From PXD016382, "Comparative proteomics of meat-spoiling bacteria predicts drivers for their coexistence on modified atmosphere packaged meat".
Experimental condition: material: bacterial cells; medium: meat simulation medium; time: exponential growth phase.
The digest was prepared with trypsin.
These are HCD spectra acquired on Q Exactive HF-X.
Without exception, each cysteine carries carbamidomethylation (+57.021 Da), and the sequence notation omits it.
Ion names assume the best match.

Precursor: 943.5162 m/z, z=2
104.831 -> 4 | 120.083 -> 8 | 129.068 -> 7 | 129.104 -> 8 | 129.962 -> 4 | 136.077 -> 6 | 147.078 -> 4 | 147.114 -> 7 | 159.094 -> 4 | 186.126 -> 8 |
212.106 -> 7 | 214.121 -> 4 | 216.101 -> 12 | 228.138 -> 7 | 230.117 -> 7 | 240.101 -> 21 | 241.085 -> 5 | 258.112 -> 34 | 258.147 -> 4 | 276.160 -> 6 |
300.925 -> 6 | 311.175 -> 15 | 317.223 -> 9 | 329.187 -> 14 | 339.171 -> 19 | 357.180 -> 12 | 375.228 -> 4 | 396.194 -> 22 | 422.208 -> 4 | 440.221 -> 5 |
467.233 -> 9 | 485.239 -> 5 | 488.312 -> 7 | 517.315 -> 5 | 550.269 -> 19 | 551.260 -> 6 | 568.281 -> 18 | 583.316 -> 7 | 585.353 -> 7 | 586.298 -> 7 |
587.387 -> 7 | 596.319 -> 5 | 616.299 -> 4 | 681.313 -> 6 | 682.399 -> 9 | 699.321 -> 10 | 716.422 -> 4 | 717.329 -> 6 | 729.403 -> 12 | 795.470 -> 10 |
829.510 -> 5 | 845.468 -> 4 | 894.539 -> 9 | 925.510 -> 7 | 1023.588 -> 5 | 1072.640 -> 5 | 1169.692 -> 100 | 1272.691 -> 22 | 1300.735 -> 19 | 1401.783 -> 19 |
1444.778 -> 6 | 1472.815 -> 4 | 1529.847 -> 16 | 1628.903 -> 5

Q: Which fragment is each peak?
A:
- 1169.692: y11
- 258.112: b2
- 396.194: b4-H2O
- 240.101: b2-H2O
- 1401.783: y13
- 339.171: b3-H2O
- 1300.735: y12
- 568.281: b6-H2O
- 1529.847: y15
- 329.187: a3
- 357.180: b3
- 699.321: b7-H2O
- 467.233: b5-H2O
- 129.104: y1-H2O
- 586.298: b6
- 488.312: y4
- 129.068: GA internal
- 147.114: y1
- 587.387: y5
- 228.138: QV internal
- 583.316: PGSVLE internal
- 585.353: y11^2
- 230.117: a2
- 276.160: y2
- 717.329: b7
- 485.239: b5
- 1072.640: y10
- 241.085: b2-NH3
- 829.510: y7
- 1628.903: y16
- 375.228: y3
- 258.147: y2-H2O
- 1472.815: y14
- 716.422: y6

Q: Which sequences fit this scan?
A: EQVGATMPGSVLEVLVEK (99%)

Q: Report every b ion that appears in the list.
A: b2, b3, b5, b6 and b7.

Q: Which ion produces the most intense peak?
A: The peak at m/z 1169.692 is assigned to y11, which represents the last 11 residues (PGSVLEVLVEK), charge 1+.

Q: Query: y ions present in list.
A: y1, y2, y3, y4, y5, y6, y7, y10, y11, y12, y13, y14, y15 and y16.

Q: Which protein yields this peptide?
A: Pyruvate carboxylase (RAK27_16805, A0AAW9K6R5, Carnobacterium maltaromaticum), residues 1073 to 1090.